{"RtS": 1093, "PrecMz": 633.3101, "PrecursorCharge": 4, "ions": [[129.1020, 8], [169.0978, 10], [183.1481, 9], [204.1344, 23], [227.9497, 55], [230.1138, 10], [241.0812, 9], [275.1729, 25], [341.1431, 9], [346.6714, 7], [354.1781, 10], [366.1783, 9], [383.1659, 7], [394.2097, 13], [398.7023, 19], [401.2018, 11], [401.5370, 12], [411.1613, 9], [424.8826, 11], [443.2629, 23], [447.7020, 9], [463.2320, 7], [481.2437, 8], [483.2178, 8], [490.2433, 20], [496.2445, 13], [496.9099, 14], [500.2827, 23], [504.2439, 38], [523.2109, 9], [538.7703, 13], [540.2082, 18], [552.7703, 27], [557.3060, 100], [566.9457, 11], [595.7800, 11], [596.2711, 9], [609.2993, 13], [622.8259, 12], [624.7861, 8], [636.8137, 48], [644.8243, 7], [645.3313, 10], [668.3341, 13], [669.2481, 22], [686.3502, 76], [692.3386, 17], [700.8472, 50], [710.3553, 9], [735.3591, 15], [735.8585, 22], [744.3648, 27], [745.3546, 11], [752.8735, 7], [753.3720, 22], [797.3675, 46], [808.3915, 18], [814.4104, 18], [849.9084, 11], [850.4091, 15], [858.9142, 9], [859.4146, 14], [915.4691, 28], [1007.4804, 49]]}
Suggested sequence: SEGHEEKPLPPAQSQTQEGGPAAGK (99%)
PTMs: none | Formula: C106H168N32O40 | Calculated monoisotopic mass: 2529.2096 Da | Mass error: +0.7 ppm | Bond coverage: 18 of 24 | Protein's organism: Mus musculus | Precursor neutral mass: 2529.211 Da | Residues the ladder does not order: S1-H4, K7-P8, P21-A22, G24-K25
Peak identities:
129.1020,y1-H2O
169.0978,int. PA
204.1344,y2
230.1138,int. QT
275.1729,y3
383.1659,a4
394.2097,int. PPAQ
398.7023,y9-H2O^2+
401.2018,b11^3+
401.5370,b11^3+ isotope
411.1613,b4
424.8826,b12^3+
443.2629,y5
447.7020,b8^2+
481.2437,int. PPAQS
500.2827,y6
504.2439,b9^2+
540.2082,b5
552.7703,b10^2+
557.3060,y7
609.2993,int. PPAQSQ
636.8137,b12^2+
668.3341,y8-H2O
669.2481,b6
686.3502,y8
692.3386,b13-NH3^2+
700.8472,b13^2+
735.3591,b14-H2O^2+
735.8585,b14-NH3^2+
744.3648,b14^2+
753.3720,y16-H2O^2+
808.3915,b15^2+
814.4104,y9
849.9084,b16-H2O^2+
850.4091,b16-NH3^2+
858.9142,b16^2+
859.4146,b16^2+ isotope
1007.4804,b9

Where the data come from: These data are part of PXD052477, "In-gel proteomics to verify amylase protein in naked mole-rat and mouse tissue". Organisms in this study: Mus musculus and Heterocephalus glaber. Conditions of this sample: extract: in-gel tryptic digest. The peptides result from digestion with trypsin. Instrument: Orbitrap Exploris 480, HCD.